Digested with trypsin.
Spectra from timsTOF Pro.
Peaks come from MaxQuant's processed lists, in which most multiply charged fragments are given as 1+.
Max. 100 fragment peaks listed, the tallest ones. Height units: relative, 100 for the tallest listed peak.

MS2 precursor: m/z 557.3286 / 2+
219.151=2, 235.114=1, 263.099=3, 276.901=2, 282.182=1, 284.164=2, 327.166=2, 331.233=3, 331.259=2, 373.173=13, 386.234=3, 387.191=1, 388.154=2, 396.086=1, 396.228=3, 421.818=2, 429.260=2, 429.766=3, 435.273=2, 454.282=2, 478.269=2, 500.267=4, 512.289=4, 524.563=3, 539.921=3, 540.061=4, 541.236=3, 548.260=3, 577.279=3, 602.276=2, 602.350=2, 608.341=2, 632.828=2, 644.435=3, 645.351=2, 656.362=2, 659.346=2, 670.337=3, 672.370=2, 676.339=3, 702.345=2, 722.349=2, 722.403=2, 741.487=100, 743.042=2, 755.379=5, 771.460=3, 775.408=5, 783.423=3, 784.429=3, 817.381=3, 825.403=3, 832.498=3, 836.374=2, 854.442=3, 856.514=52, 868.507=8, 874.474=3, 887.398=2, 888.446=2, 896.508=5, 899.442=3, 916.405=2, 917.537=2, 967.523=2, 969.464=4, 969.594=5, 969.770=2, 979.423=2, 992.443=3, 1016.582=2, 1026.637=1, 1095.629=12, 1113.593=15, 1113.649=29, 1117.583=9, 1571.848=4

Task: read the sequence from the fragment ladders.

Precursor m/z 557.3286 at 2+ works out to 1112.643 Da neutral mass.

y series | from C-terminus | start H2O + H+ (19.018):
y? 331.233: +312.215 = tentatively R + R
y? 644.435: +313.202 = residues not identified by this step
y? 741.487: +97.052 = P
y? 856.514: +115.027 = D
y? 969.594: +113.080 = L/I
Last y ion to whole peptide (MH+): 144.06 = a gap (could be G + S, in either order)

b series (read from the N-terminus; start 1.007, a proton):
b? 373.173: +372.166 = tentatively W + W
b? 670.337: +297.164 = residues not identified by this step
b? 783.423: +113.086 = L/I
b? 896.508: +113.085 = L/I
MH+ - H2O - last b ion: 199.13 = a gap (could be A + K, in either order)

Across the two ladders, b 670.337 to the complement of y 644.435: 200.11 = a gap (could be L/I + S, or T + V, in either order)

Partial sequence: <gap 144.06>LDP<gap 200.11>LL<gap 199.13>. L is written for L/I.

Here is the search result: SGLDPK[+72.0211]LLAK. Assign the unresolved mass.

SG accounts for the 144.06 gap (calc. 144.053).
K[+72.0211] accounts for the 200.11 gap (calc. 200.116).
AK accounts for the 199.13 gap (calc. 199.132).
Calculated mass 1112.644 Da; observed 1112.643 Da.

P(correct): 0.90
Peak assignments: {"b_6-17(2+)": 327.166, "y_3": 331.233, "b_4": 373.173, "y_5": 644.435, "b_6": 670.337, "y_6": 741.487, "b_7": 783.423, "b_7 iso1": 784.429, "y_7": 856.514, "b_8": 896.508, "y_8": 969.594, "prec": 1113.649}